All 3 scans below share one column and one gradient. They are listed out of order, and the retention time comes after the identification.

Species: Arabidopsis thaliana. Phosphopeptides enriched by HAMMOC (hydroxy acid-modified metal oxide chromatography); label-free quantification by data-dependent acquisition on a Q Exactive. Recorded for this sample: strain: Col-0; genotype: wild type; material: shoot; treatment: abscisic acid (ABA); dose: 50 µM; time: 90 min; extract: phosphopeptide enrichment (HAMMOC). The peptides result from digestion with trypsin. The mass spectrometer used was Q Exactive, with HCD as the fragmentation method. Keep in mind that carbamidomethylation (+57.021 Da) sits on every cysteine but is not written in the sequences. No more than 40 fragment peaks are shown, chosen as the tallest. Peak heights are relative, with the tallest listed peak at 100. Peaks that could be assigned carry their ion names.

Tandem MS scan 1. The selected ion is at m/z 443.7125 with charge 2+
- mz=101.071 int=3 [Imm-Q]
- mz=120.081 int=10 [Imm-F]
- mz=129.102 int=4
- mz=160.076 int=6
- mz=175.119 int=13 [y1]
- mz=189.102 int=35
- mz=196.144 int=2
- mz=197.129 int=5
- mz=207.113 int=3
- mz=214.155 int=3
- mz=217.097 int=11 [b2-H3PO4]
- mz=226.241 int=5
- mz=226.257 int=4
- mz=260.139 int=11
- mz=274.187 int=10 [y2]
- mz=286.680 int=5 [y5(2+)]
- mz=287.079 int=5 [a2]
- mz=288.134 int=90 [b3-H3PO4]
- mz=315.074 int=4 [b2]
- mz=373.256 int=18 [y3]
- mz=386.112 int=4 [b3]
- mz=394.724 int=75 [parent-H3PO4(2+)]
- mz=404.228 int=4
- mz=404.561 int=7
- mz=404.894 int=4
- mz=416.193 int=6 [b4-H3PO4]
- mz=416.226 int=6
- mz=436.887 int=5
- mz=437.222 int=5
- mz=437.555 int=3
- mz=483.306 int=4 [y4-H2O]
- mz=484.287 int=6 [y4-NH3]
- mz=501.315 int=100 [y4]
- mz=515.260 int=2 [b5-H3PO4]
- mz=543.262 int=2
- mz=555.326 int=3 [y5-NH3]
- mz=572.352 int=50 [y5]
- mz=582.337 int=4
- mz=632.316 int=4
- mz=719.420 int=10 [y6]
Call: S(ph)FAQVVR (prob. 99%)
Elution time: 45.1 minutes

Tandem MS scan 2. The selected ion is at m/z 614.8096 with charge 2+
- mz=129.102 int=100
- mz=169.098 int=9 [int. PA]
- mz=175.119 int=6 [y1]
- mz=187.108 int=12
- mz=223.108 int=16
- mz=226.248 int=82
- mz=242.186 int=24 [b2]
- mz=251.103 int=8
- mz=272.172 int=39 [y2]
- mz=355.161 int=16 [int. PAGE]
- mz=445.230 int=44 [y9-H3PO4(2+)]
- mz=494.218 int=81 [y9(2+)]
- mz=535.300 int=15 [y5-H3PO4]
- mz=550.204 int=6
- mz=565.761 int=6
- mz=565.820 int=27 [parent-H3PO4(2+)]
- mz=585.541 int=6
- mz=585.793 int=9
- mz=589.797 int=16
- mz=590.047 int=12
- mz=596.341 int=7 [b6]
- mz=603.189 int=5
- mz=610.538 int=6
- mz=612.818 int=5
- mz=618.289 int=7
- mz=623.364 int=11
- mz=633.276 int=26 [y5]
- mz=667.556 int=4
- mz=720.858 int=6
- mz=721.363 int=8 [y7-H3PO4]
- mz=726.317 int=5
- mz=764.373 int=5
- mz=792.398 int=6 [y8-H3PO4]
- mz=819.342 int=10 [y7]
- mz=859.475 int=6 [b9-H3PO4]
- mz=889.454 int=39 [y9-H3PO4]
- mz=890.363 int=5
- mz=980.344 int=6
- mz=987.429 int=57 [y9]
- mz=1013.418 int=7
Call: LKPAGEPPS(ph)PR (prob. 99%)
Elution time: 25.8 minutes

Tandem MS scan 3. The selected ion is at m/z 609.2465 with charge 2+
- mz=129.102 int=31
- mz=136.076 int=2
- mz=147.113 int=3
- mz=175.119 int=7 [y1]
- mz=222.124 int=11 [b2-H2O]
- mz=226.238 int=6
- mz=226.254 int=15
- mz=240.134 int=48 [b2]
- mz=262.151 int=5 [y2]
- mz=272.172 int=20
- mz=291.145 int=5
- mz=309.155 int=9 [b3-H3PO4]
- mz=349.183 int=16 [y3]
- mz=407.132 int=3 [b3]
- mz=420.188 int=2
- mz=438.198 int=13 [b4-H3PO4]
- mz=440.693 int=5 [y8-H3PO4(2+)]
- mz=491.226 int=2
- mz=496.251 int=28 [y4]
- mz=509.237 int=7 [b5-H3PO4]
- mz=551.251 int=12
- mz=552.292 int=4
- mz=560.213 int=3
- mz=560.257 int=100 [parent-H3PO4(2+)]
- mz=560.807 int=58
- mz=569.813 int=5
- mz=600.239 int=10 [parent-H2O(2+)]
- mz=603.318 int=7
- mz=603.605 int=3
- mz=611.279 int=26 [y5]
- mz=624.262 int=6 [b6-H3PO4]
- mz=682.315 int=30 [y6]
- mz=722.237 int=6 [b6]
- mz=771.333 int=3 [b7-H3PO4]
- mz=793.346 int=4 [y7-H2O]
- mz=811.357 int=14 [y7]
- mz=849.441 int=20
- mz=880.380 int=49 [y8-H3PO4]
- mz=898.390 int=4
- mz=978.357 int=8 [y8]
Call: (pyro)-QKS(ph)EADFSSR (prob. 99%)
Elution time: 30.0 minutes